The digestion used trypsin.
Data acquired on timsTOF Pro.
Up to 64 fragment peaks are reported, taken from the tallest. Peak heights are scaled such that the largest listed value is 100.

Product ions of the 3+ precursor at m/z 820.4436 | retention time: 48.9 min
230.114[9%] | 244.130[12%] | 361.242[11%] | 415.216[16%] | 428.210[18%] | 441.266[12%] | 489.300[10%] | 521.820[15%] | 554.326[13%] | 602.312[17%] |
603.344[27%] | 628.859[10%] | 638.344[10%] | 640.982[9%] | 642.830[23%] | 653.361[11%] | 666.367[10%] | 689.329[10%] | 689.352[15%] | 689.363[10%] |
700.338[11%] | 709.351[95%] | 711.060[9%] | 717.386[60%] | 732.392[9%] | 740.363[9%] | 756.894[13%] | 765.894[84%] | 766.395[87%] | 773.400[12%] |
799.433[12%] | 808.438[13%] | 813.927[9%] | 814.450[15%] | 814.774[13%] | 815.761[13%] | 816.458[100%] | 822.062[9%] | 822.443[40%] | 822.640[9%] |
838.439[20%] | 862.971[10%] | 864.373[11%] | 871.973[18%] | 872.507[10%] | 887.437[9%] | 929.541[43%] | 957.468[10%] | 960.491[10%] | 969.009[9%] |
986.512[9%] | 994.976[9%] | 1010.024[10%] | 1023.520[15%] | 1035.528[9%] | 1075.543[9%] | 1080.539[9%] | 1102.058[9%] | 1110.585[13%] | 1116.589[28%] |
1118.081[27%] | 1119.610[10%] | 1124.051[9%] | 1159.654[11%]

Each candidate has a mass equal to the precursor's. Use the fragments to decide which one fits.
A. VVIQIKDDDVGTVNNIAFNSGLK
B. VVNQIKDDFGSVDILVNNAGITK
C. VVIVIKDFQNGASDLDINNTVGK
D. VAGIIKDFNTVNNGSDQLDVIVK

Pick B, VVNQIKDDFGSVDILVNNAGITK.

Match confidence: near certain
Assigned peaks:
m/z 244.130: int(KD)
m/z 361.242: y3
m/z 415.216: int(SVDI)
m/z 489.300: y5
m/z 521.820: y10^2
m/z 554.326: b5
m/z 602.312: b11^2
m/z 603.344: y6
m/z 628.859: y12^2
m/z 642.830: b12-18^2
m/z 700.338: b13-18^2
m/z 709.351: b13^2
m/z 717.386: y7
m/z 756.894: b14-18^2
m/z 765.894: b14^2
m/z 766.395: b14^2 M+1
m/z 799.433: y8-17
m/z 813.927: b15-17^2
m/z 814.450: precursor-18^3
m/z 814.774: precursor-17^3
m/z 816.458: y8
m/z 822.443: b15^2
m/z 862.971: b16-18^2
m/z 871.973: b16^2
m/z 929.541: y9
m/z 1010.024: y19^2
m/z 1116.589: b10